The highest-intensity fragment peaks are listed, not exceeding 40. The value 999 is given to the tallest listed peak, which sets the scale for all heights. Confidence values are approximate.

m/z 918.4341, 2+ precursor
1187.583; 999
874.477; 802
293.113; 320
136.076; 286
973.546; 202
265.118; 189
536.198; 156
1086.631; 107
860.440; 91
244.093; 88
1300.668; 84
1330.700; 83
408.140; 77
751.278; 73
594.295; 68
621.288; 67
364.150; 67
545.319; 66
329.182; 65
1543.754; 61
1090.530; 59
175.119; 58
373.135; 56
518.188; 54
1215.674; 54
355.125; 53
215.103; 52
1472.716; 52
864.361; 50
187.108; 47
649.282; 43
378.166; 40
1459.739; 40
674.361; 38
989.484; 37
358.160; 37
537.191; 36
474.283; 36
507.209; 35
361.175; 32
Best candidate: YEAGDIPTEWEAWIR (confidence 99%)
PTMs: none
Precursor mass error: +0.6 ppm
Intensity explained: 61%
Cleavages seen: 11 of 14
Organism: Homo sapiens
Neutral mass: 1834.854 Da
Order not shown by the fragments: Y1-E2, G4-D5, W13-I14
Assignments: 136.076 = Y immonium | 175.119 = y1 | 244.093 = internal-AGD | 265.118 = a2 | 293.113 = b2 | 364.150 = b3 | 373.135 = internal-EAGD | 474.283 = y3 | 518.188 = b5-H2O | 536.198 = b5 | 545.319 = y4 | 594.295 = y9 2+ | 621.288 = a6 | 649.282 = b6 | 674.361 = y5 | 860.440 = y6 | 989.484 = y7 | 1090.530 = y8 | 1187.583 = y9 | 1300.668 = y10 | 1472.716 = y12 | 1543.754 = y13

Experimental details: The sample comes from Homo sapiens. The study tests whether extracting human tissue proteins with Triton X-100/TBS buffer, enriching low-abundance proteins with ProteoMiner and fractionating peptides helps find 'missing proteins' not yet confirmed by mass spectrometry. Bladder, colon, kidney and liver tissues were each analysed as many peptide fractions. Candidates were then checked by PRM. Recorded for this sample: material: kidney tissue; method: LC-MS/MS, Q Exactive HF. These are HCD spectra.